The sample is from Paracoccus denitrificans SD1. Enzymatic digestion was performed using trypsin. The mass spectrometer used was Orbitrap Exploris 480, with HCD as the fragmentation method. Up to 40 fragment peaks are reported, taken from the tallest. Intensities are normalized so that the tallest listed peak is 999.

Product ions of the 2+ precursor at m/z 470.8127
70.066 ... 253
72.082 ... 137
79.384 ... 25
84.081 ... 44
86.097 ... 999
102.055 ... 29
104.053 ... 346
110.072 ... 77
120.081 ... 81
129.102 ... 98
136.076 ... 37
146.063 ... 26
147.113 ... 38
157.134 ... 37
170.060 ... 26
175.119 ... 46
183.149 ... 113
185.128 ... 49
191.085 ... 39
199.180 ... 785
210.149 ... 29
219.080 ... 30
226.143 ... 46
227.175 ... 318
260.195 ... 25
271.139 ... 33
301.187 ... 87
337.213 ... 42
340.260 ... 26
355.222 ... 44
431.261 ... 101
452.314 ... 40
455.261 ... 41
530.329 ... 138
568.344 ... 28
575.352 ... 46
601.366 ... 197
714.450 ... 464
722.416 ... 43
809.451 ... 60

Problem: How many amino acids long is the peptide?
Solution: Residues: 9.

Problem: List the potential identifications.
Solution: LILAVGNIK
Chance of being right: 99%

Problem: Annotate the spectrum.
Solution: imm V (72.082), imm K-NH3 (84.081), imm L/I (86.097), y1-H2O (129.102), y1 (147.113), internal LA-CO (157.134), internal LA (185.128), a2 (199.180), b2 (227.175), y2 (260.195), internal VGN (271.139), y6++ (301.187), b3 (340.260), y4 (431.261), y5 (530.329), y6 (601.366), y7 (714.450)

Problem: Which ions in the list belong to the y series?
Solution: y1, y2, y4, y5, y6 and y7.

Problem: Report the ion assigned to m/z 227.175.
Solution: m/z 227.175: b2, the first 2 residues (LI), charge 1+.

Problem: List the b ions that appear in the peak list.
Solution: b2 and b3.